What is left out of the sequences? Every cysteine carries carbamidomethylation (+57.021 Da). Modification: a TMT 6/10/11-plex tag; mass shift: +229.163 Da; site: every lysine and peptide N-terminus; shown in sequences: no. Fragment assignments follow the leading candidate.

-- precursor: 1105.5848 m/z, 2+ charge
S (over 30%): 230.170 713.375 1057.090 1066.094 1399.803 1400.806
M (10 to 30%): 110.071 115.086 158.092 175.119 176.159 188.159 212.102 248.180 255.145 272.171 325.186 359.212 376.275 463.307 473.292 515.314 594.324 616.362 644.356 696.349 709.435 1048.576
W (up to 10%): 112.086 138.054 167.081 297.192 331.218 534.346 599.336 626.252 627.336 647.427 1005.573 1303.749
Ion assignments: y1 +R = 175.119; y2 +P = 272.171; y6 = 709.435; y13 = 1399.803; b1 +E = 359.212; b2 +R = 515.314; b3 +E = 644.356; y1-NH3 = 158.092; y2-NH3 = 255.145; b4-H3PO4 = 713.375; a1 = 331.218; a3 = 616.362; int(QPV) = 325.186; int(PPSALQ) = 594.324; R-NH3 immonium = 112.086; whole tag = 230.170; y13 13C = 1400.806
Peptide: ERES[Phospho]PPPSALQPVQLPR
Estimated probability: 0.90
Lower-ranked matches: -
Elemental formula: C91[13C]4H158N26[15N]O31P; Theoretical neutral mass: 2209.1459 Da; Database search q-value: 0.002; Source protein: Myb-related transcription factor, partner of profilin (MYPOP, Q86VE0); Location: 199-215; Measured neutral mass: 2209.155 Da; Order not shown by the fragments: P5-Q11, P12-L15

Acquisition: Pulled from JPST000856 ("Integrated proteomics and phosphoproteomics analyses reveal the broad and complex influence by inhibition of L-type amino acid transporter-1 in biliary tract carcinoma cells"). Origin (species): Homo sapiens. Proteolysis was carried out with trypsin. For these measurements the instrument was Q Exactive.